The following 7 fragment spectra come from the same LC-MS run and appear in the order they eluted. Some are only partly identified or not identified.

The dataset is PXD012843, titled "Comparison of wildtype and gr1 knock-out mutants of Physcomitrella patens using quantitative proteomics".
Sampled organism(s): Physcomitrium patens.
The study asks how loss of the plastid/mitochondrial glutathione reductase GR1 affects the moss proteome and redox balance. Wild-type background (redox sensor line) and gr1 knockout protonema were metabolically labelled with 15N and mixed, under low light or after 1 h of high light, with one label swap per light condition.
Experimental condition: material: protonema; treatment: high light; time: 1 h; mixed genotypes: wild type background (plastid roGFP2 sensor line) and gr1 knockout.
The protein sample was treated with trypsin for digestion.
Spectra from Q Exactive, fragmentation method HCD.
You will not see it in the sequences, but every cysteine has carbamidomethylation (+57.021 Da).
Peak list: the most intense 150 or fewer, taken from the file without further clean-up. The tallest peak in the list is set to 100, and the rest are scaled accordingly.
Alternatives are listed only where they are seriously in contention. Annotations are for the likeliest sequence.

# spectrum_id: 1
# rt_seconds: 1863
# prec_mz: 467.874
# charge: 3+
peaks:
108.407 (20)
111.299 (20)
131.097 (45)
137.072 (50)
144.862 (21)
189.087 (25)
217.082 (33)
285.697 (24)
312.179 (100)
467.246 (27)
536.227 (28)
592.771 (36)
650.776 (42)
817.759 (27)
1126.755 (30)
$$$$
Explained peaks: 312.179 y2+, 592.771 y9++, 217.082 b2+, 536.227 y8++, 189.087 a2+
Best hit: TDIDDEERDHR via the M+1 peak 85%
Molecular formula: C54H85N19O25
Monoisotopic mass: 1399.5964 Da
Species: Physcomitrium patens
Measured neutral mass: 1400.600 Da (M+1 peak)
Order taken from the database: T1-D2, D4-D9, H10-R11

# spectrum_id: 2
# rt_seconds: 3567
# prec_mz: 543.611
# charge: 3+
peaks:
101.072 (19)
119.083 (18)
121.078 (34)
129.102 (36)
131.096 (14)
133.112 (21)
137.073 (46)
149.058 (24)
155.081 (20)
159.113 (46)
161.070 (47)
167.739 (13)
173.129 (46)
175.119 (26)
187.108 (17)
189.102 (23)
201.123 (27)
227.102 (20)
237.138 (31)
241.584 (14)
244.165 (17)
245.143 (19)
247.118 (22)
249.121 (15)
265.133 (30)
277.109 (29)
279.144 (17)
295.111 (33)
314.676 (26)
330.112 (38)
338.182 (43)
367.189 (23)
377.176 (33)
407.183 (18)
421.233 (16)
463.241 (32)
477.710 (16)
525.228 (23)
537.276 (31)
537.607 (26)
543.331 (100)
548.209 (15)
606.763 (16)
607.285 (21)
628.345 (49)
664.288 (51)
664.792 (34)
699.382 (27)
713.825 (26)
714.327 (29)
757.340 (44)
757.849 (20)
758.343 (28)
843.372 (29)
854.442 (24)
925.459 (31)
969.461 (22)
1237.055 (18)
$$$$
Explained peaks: 628.345 y5+, 330.112 b3-NH3+, 463.241 y8++, 537.276 prec-H2O+++, 699.382 y6+, 314.676 y5++, 537.607 prec-H2O+++ isotope, 175.119 y1+, 101.072 a1+
Best hit: QAM[+15.9949]VEKPEAPEVQR via the M+1 peak 70%
Measured neutral mass: 1627.811 Da (M+1 peak)

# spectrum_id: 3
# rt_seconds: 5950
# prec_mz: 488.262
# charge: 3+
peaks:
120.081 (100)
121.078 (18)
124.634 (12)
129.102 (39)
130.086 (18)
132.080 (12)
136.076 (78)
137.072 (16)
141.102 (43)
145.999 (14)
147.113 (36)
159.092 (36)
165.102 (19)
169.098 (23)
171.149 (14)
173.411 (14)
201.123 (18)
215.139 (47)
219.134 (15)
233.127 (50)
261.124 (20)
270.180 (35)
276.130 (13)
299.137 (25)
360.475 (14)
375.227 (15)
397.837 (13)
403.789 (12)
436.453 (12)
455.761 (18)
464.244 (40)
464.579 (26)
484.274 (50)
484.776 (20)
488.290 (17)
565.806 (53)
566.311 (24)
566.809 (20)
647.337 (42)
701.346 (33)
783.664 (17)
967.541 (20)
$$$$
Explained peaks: 136.076 immonium Y, 565.806 y9++, 484.274 y8++, 141.102 a2+, 647.337 y10++, 464.244 y11+++, 129.102 y1-H2O+, 147.113 y1+, 159.092 immonium W, 464.579 y11+++ isotope, 566.311 y9++ isotope, 169.098 b2+, 484.776 y8++ isotope, 967.541 y8+, 566.809 y9++ 2nd isotope, 130.086 y1-NH3+, 455.761 y7++
Best hit: APYYGPNRPLWK via the M+1 peak 90%
Molecular formula: C71H100N18O16
Monoisotopic mass: 1460.7565 Da
Species: Physcomitrium patens
Measured neutral mass: 1461.764 Da (M+1 peak)
Order taken from the database: P6-W11

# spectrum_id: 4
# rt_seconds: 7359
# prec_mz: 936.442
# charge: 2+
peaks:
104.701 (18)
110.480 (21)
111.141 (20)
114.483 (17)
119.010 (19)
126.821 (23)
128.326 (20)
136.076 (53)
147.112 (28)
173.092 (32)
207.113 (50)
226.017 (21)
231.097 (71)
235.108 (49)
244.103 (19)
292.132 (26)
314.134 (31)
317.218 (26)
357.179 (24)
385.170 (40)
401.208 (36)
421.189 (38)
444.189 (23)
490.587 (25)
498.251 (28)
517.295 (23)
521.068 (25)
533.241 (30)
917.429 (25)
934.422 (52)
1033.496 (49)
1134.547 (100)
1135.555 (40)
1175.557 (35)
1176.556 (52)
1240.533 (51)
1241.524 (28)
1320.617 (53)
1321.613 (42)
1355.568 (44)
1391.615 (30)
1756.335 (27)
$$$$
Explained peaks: 1134.547 y10+, 1320.617 y11+, 136.076 immonium Y, 934.422 y8+, 207.113 a2+, 1033.496 y9+, 235.108 b2+, 1321.613 y11+ isotope, 1135.555 y10+ isotope, 533.241 b6-H2O+, 147.112 y1+, 292.132 b3+, 317.218 y3+, 517.295 y5+
Best hit: YAGSTAWTVQECAEAVK via the M+1 peak 99%
Molecular formula: C81H123N21O28S
Monoisotopic mass: 1869.8567 Da
Species: Physcomitrium patens
Measured neutral mass: 1870.869 Da (M+1 peak)
Order taken from the database: Y1-A2, S4-A6, Q10-C12, A13-E14, A15-V16

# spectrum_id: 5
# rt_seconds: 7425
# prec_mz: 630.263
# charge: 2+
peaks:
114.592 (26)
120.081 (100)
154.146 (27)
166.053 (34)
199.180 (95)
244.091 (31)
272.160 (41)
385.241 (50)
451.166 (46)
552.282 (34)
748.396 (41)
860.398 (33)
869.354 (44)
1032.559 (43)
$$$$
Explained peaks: 120.081 immonium F, 451.166 y4+, 869.354 y7+, 166.053 y1+, 244.091 b2+
Best hit: ENFDFRPGMM[+15.9949] 60%
Measured neutral mass: 1258.511 Da

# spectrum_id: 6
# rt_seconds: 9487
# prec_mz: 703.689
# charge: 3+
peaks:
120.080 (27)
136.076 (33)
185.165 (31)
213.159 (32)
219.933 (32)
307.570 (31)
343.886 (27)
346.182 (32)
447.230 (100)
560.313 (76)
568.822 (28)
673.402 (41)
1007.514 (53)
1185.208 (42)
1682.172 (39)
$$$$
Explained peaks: 447.230 y5+, 560.313 y6+, 673.402 y7+, 136.076 immonium Y, 346.182 y4+, 213.159 b2+, 185.165 a2+
Best hit: VLGYVESGMEQGANLITGGGR via the M+1 peak 90%
Molecular formula: C89H146N26O31S
Monoisotopic mass: 2107.0368 Da
Species: Physcomitrium patens
Measured neutral mass: 2108.045 Da (M+1 peak)
Order taken from the database: V1-L2, G3-N14, G18-R21

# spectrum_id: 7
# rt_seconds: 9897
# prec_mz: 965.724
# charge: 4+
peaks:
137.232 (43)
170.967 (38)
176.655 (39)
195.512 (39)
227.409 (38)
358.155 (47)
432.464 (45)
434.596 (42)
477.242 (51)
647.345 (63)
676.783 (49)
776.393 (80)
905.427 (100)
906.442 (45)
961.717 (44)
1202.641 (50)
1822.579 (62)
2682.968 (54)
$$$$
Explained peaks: 905.427 y8+, 776.393 y7+, 647.345 y6+, 477.242 y4+
Best hit: SSLDPAEFGDPTSAITKDHIEGSLEGLSVEEAVTSNR via the M+1 peak 60%
Measured neutral mass: 3858.867 Da (M+1 peak)